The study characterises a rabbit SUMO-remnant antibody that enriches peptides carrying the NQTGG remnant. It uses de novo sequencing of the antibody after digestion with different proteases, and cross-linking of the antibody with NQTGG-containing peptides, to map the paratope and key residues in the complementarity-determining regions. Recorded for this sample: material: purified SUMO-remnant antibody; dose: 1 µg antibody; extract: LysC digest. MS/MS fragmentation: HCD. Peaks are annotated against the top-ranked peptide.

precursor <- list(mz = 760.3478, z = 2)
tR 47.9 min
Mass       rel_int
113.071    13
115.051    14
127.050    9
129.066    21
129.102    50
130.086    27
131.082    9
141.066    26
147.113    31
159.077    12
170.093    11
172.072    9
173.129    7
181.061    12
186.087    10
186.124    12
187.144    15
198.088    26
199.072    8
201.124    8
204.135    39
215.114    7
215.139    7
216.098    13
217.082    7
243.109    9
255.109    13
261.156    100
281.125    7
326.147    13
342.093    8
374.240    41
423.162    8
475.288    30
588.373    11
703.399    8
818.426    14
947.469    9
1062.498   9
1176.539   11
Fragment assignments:
147.113,y1 +K
204.135,y2 +G
261.156,y3 +G
374.240,y4 +L
475.288,y5 +T
588.373,y6 +L
703.399,y7 +D
818.426,y8 +D
947.469,y9 +E
1062.498,y10 +N(deam)
1176.539,y11 +N
129.066,b2 +AG
186.087,b3 +G
243.109,b4 +G
129.102,y1-H2O
130.086,y1-NH3
186.124,y2-H2O
326.147,b5-H2O
215.114,a4
115.051,internal GG
131.082,internal GT-CO
141.066,internal GT-H2O
159.077,internal GT
172.072,internal GGG
187.144,internal LT-CO
198.088,internal TN-H2O
215.139,internal LT
216.098,internal TN
Leading candidate: AGGGTNN(deam)EDDLTLGGK 0.95
Formula: C60H98N18O28
Precursor error: +0.8 ppm
Share of listed intensity explained: 84%
Residues whose order the peaks leave open: A1-G2